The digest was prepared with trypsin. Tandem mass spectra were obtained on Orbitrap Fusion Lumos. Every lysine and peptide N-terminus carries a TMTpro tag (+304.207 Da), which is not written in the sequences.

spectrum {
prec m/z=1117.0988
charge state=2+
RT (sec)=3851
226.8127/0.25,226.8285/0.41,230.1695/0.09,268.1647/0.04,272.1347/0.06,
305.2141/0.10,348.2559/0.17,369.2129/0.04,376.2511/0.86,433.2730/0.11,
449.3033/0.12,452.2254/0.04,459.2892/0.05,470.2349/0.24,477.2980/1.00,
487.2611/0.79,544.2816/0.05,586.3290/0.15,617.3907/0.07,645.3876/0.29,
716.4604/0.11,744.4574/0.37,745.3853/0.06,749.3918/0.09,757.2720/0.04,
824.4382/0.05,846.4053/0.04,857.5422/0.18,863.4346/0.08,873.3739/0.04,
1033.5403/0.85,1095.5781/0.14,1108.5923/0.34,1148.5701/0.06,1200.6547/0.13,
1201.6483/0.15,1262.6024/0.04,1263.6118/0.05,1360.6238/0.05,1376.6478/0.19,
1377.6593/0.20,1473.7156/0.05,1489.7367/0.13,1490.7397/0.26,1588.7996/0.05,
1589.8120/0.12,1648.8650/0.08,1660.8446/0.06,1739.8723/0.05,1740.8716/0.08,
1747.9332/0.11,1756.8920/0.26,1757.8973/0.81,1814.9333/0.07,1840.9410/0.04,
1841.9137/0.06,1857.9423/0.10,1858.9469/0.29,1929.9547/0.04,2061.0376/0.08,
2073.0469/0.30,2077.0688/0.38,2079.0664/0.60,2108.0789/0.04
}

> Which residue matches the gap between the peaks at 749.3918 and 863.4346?
Gap 114.0428: asparagine (N), residue mass 114.0429.

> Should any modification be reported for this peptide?
Negative.

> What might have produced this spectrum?
ATPAVINNDGLNYVPTNR
Est. probability: 99%

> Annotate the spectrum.
487.2611 is y4, 586.3290 is y5, 749.3918 is y6, 863.4346 is y7, 1033.5403 is y9, 1148.5701 is y10, 1262.6024 is y11, 1376.6478 is y12, 1489.7367 is y13, 1588.7996 is y14, 1756.8920 is y16, 1857.9423 is y17, 376.2511 is b1, 477.2980 is b2, 645.3876 is b4, 744.4574 is b5, 857.5422 is b6, 1200.6547 is b9, 272.1347 is y2-NH3, 470.2349 is y4-NH3, 846.4053 is y7-NH3, 1739.8723 is y16-NH3, 459.2892 is b2-H2O, 348.2559 is a1, 449.3033 is a2, 617.3907 is a4, 716.4604 is a5, 1108.5923 is precursor-NH3(2+), 268.1647 is internal PAV, 369.2129 is internal TPAV, 305.2141 is whole tag, 1201.6483 is b9 iso1, 1263.6118 is y11 iso1, 1377.6593 is y12 iso1, 1740.8716 is y16-NH3 iso1

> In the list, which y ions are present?
y4, y5, y6, y7, y9, y10, y11, y12, y13, y14, y16 and y17.

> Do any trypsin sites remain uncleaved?
No site was missed.

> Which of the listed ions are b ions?
b1, b2, b4, b5, b6 and b9.

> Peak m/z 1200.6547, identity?
The ion b9 accounts for m/z 1200.6547: the first 9 residues (ATPAVINND), charge 1+.